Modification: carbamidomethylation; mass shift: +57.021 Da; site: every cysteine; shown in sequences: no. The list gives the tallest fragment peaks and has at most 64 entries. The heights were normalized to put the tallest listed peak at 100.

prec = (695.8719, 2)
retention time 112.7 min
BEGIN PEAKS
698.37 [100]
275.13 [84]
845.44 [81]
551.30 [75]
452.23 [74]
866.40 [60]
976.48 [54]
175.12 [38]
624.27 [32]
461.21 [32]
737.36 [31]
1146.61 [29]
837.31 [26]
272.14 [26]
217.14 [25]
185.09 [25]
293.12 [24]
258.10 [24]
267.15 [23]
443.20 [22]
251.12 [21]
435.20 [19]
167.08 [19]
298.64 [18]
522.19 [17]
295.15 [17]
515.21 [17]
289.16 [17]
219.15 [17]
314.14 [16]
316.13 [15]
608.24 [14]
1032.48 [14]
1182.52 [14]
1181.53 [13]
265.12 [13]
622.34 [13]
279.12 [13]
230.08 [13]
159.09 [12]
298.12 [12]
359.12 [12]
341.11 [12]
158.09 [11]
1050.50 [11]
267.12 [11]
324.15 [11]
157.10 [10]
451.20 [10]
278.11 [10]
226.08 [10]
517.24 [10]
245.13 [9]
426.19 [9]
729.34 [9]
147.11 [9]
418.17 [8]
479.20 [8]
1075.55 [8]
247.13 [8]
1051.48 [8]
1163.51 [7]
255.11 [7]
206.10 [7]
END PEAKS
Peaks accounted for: y(1) = 147.11; a(2) = 217.14; b(2) = 245.13; y(11)++ = 622.34; b(9) = 1032.48; y(10) = 1146.61
Candidate: FPPGELFEDVLK (90%)
PTMs: none
Elemental formula: C67H99N13O19
Calculated monoisotopic mass: 1389.7180 Da
Precursor mass error: +8.1 ppm
Share of listed intensity explained: 7%
Protein: Transgelin (733016, Q1HPM4)
Residues: 35-46
Organism: Bombyx mori
Order not shown by the fragments: P3-D9, V10-L11

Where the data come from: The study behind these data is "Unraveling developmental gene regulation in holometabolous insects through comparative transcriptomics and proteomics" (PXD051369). Species of origin: Bombyx mori. The sample: material: whole animal; time: egg, freshly laid (white); stage: egg. enzyme=trypsin. The peptide ions were fragmented by HCD; the mass spectrometer was Orbitrap Exploris 480.